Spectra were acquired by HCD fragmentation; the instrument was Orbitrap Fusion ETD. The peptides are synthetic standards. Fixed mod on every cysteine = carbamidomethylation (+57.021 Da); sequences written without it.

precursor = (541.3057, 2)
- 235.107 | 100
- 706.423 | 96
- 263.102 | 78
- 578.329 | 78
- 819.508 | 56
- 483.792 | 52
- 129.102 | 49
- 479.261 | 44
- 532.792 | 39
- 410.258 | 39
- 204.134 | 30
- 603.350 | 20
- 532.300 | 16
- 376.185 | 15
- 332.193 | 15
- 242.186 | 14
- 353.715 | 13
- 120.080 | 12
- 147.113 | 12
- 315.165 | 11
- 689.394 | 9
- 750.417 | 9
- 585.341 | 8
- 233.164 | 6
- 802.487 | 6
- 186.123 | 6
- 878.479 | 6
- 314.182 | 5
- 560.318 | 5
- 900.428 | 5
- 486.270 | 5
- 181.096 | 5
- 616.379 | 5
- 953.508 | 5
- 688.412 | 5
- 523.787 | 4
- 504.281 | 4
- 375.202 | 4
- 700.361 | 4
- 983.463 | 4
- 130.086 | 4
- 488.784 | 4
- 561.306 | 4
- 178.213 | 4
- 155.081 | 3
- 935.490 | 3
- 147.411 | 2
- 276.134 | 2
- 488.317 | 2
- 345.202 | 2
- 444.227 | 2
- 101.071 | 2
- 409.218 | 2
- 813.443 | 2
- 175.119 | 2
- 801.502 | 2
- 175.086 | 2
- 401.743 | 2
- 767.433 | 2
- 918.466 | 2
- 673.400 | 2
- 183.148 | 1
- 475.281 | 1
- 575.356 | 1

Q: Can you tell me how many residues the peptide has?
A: Peptide length = 9 residues.

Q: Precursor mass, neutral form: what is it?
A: 1080.597 Da = 2 × (m/z − 1.00728).

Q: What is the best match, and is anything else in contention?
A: DFLKVFQGK (very high)

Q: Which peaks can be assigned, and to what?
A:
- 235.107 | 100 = a2+
- 706.423 | 96 = y6+
- 263.102 | 78 = b2+
- 578.329 | 78 = y5+
- 819.508 | 56 = y7+
- 483.792 | 52 = y8++
- 129.102 | 49 = y1-H2O+
- 479.261 | 44 = y4+
- 532.792 | 39 = precursor-NH3++
- 410.258 | 39 = y7++
- 204.134 | 30 = y2+
- 603.350 | 20 = b5+
- 532.300 | 16 = precursor-H2O++
- 376.185 | 15 = b3+
- 332.193 | 15 = y3+
- 242.186 | 14 = int(LK)
- 353.715 | 13 = y6++
- 120.080 | 12 = imm F
- 147.113 | 12 = y1+
- 315.165 | 11 = y3-NH3+
- 689.394 | 9 = y6-NH3+
- 750.417 | 9 = b6+
- 585.341 | 8 = b5-H2O+
- 233.164 | 6 = none
- 802.487 | 6 = y7-NH3+
- 186.123 | 6 = y2-H2O+
- 878.479 | 6 = b7+
- 314.182 | 5 = y3-H2O+
- 560.318 | 5 = none
- 900.428 | 5 = none
- 486.270 | 5 = b4-H2O+
- 181.096 | 5 = none
- 616.379 | 5 = none
- 953.508 | 5 = none
- 688.412 | 5 = none
- 523.787 | 4 = none
- 504.281 | 4 = b4+
- 375.202 | 4 = int(VFQ)
- 700.361 | 4 = none
- 983.463 | 4 = none
- 130.086 | 4 = y1-NH3+
- 488.784 | 4 = none
- 561.306 | 4 = y5-NH3+
- 178.213 | 4 = none
- 155.081 | 3 = none
- 935.490 | 3 = b8+
- 147.411 | 2 = none
- 276.134 | 2 = int(FQ)
- 488.317 | 2 = int(FLKV)
- 345.202 | 2 = y6-NH3++
- 444.227 | 2 = none
- 101.071 | 2 = imm Q
- 409.218 | 2 = none
- 813.443 | 2 = none
- 175.119 | 2 = none
- 801.502 | 2 = none
- 175.086 | 2 = none
- 401.743 | 2 = y7-NH3++
- 767.433 | 2 = none
- 918.466 | 2 = b8-NH3+
- 673.400 | 2 = none
- 183.148 | 1 = none
- 475.281 | 1 = y8-NH3++
- 575.356 | 1 = a5+

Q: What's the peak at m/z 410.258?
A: The annotation at m/z 410.258 is y7++, which stands for the last 7 residues (LKVFQGK), charge 2+.

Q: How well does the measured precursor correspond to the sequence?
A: Theory gives m/z 541.3057; the error is then +0.1 ppm.